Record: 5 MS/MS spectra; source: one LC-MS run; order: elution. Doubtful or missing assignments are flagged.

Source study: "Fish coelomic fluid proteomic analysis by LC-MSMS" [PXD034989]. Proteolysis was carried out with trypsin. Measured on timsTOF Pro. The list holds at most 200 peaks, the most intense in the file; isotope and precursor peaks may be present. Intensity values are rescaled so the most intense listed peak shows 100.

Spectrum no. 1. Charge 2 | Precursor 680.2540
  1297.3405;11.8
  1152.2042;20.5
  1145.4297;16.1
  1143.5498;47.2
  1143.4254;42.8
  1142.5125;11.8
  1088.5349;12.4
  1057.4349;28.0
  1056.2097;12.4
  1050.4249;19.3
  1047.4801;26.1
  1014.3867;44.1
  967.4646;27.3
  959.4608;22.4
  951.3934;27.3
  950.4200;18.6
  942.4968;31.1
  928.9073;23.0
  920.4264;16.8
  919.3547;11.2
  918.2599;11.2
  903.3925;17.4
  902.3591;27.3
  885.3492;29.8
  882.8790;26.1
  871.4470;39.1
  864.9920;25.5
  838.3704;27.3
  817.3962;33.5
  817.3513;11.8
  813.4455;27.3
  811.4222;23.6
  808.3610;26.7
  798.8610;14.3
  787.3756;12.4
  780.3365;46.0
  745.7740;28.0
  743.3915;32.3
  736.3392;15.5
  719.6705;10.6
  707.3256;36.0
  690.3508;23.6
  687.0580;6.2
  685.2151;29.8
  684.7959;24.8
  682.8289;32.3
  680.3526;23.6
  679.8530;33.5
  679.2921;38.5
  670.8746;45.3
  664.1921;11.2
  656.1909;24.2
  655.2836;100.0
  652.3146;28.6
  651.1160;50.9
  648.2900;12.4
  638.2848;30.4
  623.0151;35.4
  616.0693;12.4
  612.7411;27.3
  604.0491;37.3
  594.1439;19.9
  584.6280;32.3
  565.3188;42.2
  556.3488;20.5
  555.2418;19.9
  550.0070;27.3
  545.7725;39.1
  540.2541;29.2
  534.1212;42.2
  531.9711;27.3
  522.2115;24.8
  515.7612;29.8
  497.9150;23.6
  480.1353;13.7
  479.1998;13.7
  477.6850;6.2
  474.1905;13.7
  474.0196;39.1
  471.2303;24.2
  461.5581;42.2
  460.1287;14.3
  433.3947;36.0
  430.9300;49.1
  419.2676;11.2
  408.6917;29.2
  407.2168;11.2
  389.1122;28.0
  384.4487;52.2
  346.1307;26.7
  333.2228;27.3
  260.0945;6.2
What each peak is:
540.2541	y4+
655.2836	y5+
885.3492	y7+
1014.3867	y8+
1143.4254	y9+
346.1307	b3+
Call: SEEEDDDAFM(ox)R
Match confidence: probable, 90%
Theoretical neutral mass: 1358.4932 Da; Mass error: +0.2 ppm; Share of listed intensity explained: 11%; Bond coverage: 5 of 10; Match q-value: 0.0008

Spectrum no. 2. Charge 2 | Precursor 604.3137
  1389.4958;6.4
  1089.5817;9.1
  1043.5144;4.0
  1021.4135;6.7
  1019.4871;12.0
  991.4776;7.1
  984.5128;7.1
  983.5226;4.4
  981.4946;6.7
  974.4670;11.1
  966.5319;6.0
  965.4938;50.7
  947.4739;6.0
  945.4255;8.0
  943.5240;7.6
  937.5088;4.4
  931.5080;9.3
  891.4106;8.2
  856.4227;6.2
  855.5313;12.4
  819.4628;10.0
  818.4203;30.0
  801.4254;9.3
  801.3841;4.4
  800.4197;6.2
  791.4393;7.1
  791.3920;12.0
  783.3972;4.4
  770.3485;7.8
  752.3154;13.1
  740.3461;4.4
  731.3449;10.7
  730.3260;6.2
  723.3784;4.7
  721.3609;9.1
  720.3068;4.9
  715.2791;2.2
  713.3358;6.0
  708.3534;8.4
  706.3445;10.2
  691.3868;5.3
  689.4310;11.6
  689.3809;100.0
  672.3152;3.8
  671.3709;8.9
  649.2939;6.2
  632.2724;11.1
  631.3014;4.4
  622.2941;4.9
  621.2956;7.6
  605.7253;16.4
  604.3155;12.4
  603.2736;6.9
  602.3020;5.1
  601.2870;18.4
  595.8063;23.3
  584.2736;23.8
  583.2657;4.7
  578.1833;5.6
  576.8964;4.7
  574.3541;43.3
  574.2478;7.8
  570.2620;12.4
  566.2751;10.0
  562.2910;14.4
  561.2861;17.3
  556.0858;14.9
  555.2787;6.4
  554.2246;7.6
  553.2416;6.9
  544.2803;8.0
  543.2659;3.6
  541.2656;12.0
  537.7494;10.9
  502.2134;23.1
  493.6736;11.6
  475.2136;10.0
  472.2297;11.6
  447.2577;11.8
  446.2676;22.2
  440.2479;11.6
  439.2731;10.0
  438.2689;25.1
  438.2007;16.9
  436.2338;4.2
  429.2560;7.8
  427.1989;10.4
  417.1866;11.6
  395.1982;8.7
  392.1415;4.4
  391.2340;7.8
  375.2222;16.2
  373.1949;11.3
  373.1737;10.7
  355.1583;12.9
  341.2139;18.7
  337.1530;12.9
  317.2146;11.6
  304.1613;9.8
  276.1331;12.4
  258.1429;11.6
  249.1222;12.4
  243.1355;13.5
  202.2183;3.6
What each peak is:
317.2146	y3+
446.2676	y4+
574.3541	y5+
689.3809	y6+
818.4203	y7+
965.4938	y8+
243.1355	b2+
891.4106	b7+
671.3709	y6-H2O+
800.4197	y7-H2O+
801.3841	y7-NH3+
947.4739	y8-H2O+
373.1737	b6-NH3++
1043.5144	b9-H2O+
595.8063	precursor-NH3++
604.3155	precursor++
392.1415	internal-FED
502.2134	internal-EDKE
Call: EIFEDKEVAK
Match confidence: confident, 99%
Theoretical neutral mass: 1206.6132 Da; Mass error: -0.3 ppm; Share of listed intensity explained: 32%; Bond coverage: 6 of 9; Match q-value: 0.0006

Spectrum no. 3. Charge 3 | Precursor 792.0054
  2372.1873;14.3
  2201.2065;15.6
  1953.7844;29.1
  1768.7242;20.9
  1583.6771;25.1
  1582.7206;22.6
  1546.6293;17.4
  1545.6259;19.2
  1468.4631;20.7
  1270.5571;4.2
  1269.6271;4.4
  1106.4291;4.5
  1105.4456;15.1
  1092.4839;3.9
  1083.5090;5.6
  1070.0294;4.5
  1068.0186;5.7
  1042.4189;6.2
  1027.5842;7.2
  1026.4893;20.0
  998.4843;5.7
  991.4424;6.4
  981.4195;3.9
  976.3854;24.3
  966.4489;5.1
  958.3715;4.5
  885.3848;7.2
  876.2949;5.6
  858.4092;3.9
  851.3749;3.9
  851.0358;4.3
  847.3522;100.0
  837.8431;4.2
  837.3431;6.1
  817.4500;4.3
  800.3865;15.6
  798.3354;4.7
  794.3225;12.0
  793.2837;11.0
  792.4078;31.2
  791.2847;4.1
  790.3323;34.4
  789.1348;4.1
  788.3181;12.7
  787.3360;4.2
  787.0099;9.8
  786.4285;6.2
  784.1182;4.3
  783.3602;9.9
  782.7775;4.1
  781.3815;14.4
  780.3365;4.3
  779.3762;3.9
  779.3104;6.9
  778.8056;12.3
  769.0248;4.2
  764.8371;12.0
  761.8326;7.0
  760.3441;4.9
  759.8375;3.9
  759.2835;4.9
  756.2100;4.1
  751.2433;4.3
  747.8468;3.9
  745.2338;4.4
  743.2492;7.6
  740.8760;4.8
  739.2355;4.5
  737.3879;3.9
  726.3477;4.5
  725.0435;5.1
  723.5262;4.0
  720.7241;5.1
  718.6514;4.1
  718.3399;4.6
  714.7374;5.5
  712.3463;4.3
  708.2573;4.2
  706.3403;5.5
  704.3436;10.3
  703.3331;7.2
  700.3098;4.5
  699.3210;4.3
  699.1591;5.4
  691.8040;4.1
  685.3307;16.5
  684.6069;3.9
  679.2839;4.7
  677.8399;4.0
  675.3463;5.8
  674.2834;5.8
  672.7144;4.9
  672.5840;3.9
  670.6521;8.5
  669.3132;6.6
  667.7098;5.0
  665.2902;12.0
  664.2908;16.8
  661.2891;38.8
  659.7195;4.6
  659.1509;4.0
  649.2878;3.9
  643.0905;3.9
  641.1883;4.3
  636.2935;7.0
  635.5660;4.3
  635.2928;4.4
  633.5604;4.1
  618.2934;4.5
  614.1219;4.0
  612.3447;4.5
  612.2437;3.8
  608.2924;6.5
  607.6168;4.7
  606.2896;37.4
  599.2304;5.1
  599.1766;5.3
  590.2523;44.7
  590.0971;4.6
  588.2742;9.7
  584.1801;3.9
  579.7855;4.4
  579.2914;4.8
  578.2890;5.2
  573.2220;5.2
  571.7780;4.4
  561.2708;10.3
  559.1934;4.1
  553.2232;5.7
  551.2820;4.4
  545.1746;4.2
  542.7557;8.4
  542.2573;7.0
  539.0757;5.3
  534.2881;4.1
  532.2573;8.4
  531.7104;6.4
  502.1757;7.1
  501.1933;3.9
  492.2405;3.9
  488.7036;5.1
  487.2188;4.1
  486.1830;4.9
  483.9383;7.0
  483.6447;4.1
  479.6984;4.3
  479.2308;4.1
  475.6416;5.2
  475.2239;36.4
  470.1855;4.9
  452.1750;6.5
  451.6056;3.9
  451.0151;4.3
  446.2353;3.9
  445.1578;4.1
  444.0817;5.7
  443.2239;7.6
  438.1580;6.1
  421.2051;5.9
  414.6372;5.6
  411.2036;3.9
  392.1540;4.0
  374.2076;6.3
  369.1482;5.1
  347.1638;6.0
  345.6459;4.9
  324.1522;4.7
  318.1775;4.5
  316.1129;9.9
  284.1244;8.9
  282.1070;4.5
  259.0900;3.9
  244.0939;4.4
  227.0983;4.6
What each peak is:
347.1638	y3+
475.2239	y4+
590.2523	y5+
661.2891	y6+
790.3323	y7+
847.3522	y8+
976.3854	y9+
488.7036	y9++
1105.4456	y10+
553.2232	y10++
1768.7242	y17+
1953.7844	y20+
421.2051	b4+
492.2405	b5+
606.2896	b7+
703.3331	b8+
800.3865	b9+
1026.4893	b11+
1083.5090	b12+
573.2220	y5-NH3+
958.3715	y9-H2O+
479.6984	y9-H2O++
778.8056	y15-H2O++
588.2742	b7-H2O+
685.3307	b8-H2O+
578.2890	a7+
675.3463	a8+
244.0939	internal-DQ
259.0900	internal-EE
284.1244	internal-PEG
316.1129	internal-GEE
324.1522	internal-PPE
445.1578	internal-GEEE
470.1855	internal-PEGGE
599.2304	internal-PEGGEE
779.3104	y15-H2O++ isotope
Call: LYGSAGGPPPEGGEEEGEADQGDR
Match confidence: confident, 99%
Theoretical neutral mass: 2372.9993 Da; Mass error: -2.1 ppm; Share of listed intensity explained: 39%; Bond coverage: 15 of 23; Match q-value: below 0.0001

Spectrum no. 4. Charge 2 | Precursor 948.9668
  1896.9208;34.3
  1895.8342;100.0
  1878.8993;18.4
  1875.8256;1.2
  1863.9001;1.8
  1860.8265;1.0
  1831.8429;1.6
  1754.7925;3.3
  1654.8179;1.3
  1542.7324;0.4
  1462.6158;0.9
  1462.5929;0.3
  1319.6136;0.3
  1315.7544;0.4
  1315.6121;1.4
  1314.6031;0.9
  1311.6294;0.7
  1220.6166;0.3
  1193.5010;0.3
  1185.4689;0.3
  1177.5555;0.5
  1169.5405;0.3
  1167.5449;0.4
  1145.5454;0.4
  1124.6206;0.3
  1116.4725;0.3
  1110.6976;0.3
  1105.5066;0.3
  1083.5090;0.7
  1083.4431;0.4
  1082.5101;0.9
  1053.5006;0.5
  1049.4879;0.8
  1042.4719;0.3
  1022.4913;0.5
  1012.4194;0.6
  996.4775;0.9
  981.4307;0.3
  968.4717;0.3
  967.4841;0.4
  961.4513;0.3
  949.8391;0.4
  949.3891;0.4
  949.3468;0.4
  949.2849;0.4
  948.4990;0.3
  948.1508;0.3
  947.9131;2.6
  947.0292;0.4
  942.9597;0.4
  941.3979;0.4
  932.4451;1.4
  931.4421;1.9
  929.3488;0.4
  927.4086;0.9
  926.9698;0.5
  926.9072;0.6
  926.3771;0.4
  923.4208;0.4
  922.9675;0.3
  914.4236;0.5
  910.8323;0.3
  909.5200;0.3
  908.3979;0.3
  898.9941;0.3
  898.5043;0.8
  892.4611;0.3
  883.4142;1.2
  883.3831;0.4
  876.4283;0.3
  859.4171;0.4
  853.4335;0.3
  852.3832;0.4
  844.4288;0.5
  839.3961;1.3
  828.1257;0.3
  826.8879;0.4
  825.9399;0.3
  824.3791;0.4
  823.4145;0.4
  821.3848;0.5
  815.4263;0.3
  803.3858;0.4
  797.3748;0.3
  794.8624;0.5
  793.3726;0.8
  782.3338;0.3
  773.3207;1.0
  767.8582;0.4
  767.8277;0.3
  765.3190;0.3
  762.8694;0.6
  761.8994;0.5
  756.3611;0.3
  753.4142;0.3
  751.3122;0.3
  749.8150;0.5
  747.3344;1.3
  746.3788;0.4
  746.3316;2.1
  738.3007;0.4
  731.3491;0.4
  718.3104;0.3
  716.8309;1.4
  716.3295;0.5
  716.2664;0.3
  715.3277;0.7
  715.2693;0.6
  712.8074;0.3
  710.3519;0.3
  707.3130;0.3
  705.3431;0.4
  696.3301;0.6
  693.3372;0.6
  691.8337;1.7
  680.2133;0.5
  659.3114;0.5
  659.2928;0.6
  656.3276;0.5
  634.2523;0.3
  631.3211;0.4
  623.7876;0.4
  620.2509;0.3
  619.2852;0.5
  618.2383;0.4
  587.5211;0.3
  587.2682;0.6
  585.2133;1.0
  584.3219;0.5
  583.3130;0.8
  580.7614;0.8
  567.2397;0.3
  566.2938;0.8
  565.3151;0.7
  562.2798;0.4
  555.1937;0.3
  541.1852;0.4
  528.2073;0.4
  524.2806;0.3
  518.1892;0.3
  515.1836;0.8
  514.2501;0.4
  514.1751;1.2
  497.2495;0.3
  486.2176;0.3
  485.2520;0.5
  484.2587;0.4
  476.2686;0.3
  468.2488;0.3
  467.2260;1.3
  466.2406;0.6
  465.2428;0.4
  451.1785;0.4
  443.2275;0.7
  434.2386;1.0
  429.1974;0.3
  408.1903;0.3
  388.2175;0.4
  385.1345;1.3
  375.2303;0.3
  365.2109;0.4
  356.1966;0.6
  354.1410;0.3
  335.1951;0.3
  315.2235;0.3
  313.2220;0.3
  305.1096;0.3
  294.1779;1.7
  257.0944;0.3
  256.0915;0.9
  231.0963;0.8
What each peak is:
294.1779	y2+
659.3114	y5+
746.3316	y6+
859.4171	y7+
996.4775	y8+
1053.5006	y9+
1167.5449	y10+
1314.6031	y11+
1654.8179	y14+
356.1966	b3+
484.2587	b4+
583.3130	b5+
844.4288	b7+
762.8694	y13-NH3++
876.4283	y15-NH3++
466.2406	b4-H2O+
467.2260	b4-NH3+
565.3151	b5-H2O+
566.2938	b5-NH3+
1220.6166	b11-H2O+
793.3726	b14-H2O++
1896.9208	precursor+
584.3219	b5+ isotope
747.3344	y6+ isotope
Call: QNIQVFNGHLSYSDFK
Match confidence: possible, 60%
Other possibilities: something else (possible, 40%)

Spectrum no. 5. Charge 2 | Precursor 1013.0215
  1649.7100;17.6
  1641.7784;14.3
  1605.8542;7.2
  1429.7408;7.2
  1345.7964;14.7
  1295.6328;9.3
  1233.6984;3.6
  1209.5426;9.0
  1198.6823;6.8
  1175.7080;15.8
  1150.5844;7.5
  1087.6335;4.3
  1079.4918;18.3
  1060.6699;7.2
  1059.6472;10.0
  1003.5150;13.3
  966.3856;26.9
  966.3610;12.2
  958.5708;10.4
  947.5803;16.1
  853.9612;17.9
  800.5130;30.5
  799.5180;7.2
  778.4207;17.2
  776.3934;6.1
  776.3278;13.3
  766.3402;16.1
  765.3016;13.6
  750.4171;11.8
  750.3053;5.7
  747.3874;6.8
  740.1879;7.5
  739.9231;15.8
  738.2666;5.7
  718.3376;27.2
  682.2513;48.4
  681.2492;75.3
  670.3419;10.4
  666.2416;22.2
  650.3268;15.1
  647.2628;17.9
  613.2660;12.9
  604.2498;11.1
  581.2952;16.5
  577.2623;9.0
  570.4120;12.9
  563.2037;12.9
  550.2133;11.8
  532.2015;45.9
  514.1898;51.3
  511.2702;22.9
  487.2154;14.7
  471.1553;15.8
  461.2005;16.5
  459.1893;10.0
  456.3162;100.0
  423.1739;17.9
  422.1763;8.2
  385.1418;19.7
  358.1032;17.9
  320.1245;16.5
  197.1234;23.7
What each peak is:
456.3162	y4+
799.5180	y7+
1059.6472	y9+
320.1245	b3+
550.2133	b5+
681.2492	b6+
966.3856	b9+
1079.4918	b10+
532.2015	b5-H2O+
776.3278	b7-H2O+
682.2513	b6+ isotope
Call: DGFTEMLGDLFMVLPVIK
Match confidence: probable, 90%
Theoretical neutral mass: 2024.0363 Da; Mass error: -3.9 ppm; Share of listed intensity explained: 34%; Bond coverage: 7 of 17; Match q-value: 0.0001